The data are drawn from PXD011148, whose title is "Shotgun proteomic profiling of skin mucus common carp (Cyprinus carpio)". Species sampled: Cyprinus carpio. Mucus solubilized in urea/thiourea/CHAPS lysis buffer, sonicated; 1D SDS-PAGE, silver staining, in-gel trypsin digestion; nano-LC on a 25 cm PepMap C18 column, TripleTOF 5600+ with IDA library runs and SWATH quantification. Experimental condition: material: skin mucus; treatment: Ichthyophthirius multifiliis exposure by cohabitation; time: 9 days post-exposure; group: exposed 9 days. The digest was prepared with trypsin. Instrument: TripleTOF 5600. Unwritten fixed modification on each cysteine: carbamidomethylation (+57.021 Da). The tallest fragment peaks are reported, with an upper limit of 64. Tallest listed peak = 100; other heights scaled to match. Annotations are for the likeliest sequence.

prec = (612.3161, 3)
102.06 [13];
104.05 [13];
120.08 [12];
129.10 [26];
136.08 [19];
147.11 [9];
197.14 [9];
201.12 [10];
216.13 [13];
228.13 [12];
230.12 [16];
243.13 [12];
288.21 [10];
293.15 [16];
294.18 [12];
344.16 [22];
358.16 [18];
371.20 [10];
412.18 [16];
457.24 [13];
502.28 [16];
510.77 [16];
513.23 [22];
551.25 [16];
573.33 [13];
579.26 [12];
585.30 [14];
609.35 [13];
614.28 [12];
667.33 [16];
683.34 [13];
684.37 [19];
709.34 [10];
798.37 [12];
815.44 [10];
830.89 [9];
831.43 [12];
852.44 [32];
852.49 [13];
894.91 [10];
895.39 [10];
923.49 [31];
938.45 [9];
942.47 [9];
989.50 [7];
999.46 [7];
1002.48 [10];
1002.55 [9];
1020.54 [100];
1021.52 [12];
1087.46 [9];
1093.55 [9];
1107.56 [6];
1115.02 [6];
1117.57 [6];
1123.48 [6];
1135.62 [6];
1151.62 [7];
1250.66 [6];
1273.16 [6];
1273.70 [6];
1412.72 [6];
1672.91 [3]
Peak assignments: 147.11 [y1], 294.18 [y2], 609.35 [y5], 852.44 [y8], 923.49 [y9], 1020.54 [y10], 510.77 [y10^2], 1250.66 [y12], 344.16 [b3], 457.24 [b4], 585.30 [b5], 684.37 [b6], 129.10 [y1-18], 798.37 [b7-17], 412.18 [PAGGE internal], 513.23 [PAGGET internal], 102.06 [E immonium], 104.05 [M immonium], 120.08 [F immonium]
Plausible peptides:
1) NTQIQVMPAGGETTLFK (confidence 0.99)
Modified residues: none
Formula: C80H131N21O26S
Calculated monoisotopic mass: 1833.9295 Da
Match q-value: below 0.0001
Order not fixed by the main ion series: N1-Q3, G10-E12, T13-L15